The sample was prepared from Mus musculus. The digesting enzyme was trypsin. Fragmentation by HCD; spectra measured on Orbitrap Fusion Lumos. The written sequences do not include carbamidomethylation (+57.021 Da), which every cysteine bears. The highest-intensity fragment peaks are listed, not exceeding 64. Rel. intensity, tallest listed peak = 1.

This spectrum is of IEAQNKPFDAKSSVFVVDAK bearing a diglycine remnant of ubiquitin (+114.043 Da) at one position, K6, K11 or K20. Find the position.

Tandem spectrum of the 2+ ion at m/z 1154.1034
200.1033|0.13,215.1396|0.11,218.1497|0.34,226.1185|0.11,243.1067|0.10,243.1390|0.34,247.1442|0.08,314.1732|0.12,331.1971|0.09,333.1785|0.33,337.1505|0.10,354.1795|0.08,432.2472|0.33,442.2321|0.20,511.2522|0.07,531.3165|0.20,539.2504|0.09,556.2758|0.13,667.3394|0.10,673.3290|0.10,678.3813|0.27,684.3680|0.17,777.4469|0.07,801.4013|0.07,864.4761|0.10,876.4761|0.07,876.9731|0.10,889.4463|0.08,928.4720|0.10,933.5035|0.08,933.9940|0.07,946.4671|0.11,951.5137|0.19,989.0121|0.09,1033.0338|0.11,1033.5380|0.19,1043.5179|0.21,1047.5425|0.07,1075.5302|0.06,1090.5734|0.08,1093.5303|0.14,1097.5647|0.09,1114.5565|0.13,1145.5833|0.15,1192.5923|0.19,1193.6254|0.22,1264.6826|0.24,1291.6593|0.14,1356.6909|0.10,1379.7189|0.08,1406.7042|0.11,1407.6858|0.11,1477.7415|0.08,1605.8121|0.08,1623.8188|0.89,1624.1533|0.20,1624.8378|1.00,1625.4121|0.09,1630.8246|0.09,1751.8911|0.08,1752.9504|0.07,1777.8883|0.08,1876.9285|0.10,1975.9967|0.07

The modification is placed on K11, which gives IEAQNKPFDAK(gg)SSVFVVDAK. With the modification on K11 there is a fit to b9 at 1043.5179, y11 at 1264.6826 and y14 at 1623.8188; with it on K6 there is not. Checked against y2 at 218.1497, y3 at 333.1785 and y4 at 432.2472: K11 fits, no fit for K20.

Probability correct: 99%
Fragment ions: y2 = 218.1497; y3 = 333.1785; y4 = 432.2472; y5 = 531.3165; y6 = 678.3813; y7 = 777.4469; y8 = 864.4761; y9 = 951.5137; y11 = 1264.6826; y12 = 1379.7189; y14 = 1623.8188; y15(2+) = 876.4761; y16(2+) = 933.5035; y18(2+) = 1033.0338; y19(2+) = 1097.5647; b3 = 314.1732; b4 = 442.2321; b5 = 556.2758; b6 = 684.3680; b8 = 928.4720; b9 = 1043.5179; b10 = 1114.5565; b11 = 1356.6909; y14-H2O = 1605.8121; y17-H2O = 1975.9967; y17-NH3(2+) = 989.0121; b5-NH3 = 539.2504; b6-NH3 = 667.3394; a2 = 215.1396; parent-NH3(2+) = 1145.5833; internal AQ = 200.1033; internal VF = 247.1442; internal PFDAK(gg) = 673.3290; y15(2+) 13C = 876.9731; y18(2+) 13C = 1033.5380